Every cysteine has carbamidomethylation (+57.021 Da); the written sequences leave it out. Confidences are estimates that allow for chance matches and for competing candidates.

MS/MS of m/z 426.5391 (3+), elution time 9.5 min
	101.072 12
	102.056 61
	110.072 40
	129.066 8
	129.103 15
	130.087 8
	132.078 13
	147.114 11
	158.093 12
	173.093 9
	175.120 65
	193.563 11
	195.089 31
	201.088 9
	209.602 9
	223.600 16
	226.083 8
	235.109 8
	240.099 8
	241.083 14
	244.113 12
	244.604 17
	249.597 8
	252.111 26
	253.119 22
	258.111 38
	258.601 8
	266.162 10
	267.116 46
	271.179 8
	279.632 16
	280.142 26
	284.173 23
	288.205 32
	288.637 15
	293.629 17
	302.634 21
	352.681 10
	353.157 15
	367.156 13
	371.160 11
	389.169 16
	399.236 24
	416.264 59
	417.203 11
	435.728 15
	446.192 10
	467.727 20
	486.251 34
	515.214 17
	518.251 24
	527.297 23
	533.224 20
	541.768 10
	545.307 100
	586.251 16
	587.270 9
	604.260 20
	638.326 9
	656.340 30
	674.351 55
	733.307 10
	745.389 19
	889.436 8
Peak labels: Q immonium = 101.072; E immonium = 102.056; H immonium = 110.072; y(1)-NH3 = 158.093; int. AQ(deam)-CO = 173.093; y(1) = 175.120; b(3)^2 = 195.089; int. AQ(deam) = 201.088; b(4)^2 = 223.600; b(2) = 252.111; b(5)-H2O^2 = 258.111; b(5)-NH3^2 = 258.601; b(5)^2 = 267.116; y(2)-NH3 = 271.179; y(2) = 288.205; b(6)-H2O^2 = 293.629; b(6)^2 = 302.634; int. HGSA = 353.157; b(7)^2 = 367.156; b(3)-H2O = 371.160; b(3) = 389.169; y(3)-NH3 = 399.236; y(3) = 416.264; b(4) = 446.192; b(5)-H2O = 515.214; y(4)-H2O = 527.297; b(5) = 533.224; y(4) = 545.307; b(6)-H2O = 586.251; b(6) = 604.260; y(5)-H2O = 656.340; y(5) = 674.351; b(7) = 733.307; y(6) = 745.389; y(8) = 889.436
Call: NHHGSAQ(deam)EQLR 0.98
Calculated mass: 1276.5909 Da | Mass error: +3.6 ppm | Share of listed intensity explained: 69% | Bond coverage: 9 of 10 | Protein match: Filaggrin (FLG, P20930) | Taxon: Homo sapiens | Order not shown by the fragments: N1-H2

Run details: Organism(s): Homo sapiens. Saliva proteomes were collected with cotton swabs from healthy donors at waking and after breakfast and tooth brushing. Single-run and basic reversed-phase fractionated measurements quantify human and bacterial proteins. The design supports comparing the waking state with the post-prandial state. The sample: material: saliva; clinical group: healthy; fraction: 5. The proteins were cleaved with trypsin. How were the ions fragmented? By HCD.